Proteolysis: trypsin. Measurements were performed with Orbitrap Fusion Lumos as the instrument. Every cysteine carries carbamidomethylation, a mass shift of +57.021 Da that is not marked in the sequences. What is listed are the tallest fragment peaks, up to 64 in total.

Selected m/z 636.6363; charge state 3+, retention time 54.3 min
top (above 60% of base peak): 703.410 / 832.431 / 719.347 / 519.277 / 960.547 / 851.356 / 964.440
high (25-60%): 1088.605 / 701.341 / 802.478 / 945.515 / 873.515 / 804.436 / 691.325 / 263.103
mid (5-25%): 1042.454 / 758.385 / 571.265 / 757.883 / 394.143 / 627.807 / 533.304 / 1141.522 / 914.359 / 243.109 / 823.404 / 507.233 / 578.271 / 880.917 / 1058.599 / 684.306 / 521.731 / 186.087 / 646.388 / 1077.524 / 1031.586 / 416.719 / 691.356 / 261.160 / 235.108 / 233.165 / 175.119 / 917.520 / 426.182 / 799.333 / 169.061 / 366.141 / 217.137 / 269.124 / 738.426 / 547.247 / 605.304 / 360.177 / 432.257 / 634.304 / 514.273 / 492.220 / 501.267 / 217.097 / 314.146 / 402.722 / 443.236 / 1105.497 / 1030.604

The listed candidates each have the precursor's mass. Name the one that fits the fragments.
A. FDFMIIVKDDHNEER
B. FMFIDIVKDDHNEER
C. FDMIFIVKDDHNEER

Candidate C: FDMIFIVKDDHNEER. Matched b and y ions per candidate: 13 for A, 12 for B and 16 for C.

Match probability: 99%
Peak assignments: 701.341 is y11++, 263.103 is b2, 1042.454 is y8, 758.385 is y12++ 13C, 571.265 is y9++, 757.883 is y12++, 394.143 is b3, 627.807 is y10++, 1141.522 is y9, 914.359 is y7, 823.404 is y13++, 880.917 is y14++, 684.306 is y5, 521.731 is y8++, 235.108 is a2, 175.119 is y1, 799.333 is y6, 547.247 is y4
Likely also present: YRGDINILLCGDPSTSK (3+, m/z 636.99): 492.220 is b4, 519.277 is y5, 605.304 is b5, 634.304 is y6, 691.325 is y7, 719.347 is b6, 832.431 is b7, 851.356 is y8, 945.515 is b8, 964.440 is y9, 1058.599 is b9, 1077.524 is y10